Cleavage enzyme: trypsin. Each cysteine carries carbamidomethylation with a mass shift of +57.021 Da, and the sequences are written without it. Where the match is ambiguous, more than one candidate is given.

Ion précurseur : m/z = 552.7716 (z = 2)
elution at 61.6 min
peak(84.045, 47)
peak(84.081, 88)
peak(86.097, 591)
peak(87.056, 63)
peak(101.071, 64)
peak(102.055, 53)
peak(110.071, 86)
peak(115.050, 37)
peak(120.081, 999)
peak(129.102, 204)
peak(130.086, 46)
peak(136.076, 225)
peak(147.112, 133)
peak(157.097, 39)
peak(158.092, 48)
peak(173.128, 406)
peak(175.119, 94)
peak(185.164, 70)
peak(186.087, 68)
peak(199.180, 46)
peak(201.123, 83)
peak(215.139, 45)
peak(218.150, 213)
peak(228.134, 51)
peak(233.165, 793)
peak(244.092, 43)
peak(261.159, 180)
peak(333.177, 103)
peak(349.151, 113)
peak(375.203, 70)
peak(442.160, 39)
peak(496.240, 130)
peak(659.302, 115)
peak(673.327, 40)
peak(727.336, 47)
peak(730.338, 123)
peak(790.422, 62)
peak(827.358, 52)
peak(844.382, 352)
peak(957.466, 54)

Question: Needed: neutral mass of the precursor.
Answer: It comes to 1103.529 Da, via (m/z − 1.00728) × 2.

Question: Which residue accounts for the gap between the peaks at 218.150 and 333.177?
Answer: The spacing of 115.027 matches aspartate (D), whose residue mass is 115.027.

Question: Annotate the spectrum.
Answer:
* 147.112 = y1
* 218.150 = y2
* 333.177 = y3
* 496.240 = y4
* 659.302 = y5
* 730.338 = y6
* 844.382 = y7
* 957.466 = y8
* 261.159 = b2
* 375.203 = b3
* 129.102 = y1-H2O
* 130.086 = y1-NH3
* 201.123 = y2-NH3
* 827.358 = y7-NH3
* 233.165 = a2
* 158.092 = internal NA-CO
* 186.087 = internal NA
* 228.134 = internal LN
* 349.151 = internal NAY
* 442.160 = internal YYD
* 84.081 = imm. K-NH3
* 86.097 = imm. L/I
* 87.056 = imm. N
* 120.081 = imm. F
* 136.076 = imm. Y

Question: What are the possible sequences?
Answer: FLNAYYDAK - 0.99

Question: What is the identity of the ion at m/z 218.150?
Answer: m/z 218.150 is assigned as y2, that is, the last 2 residues (AK), charge 1+.

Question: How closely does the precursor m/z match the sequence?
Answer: The calculated m/z equals 552.7717; accordingly, the error equals -0.1 ppm.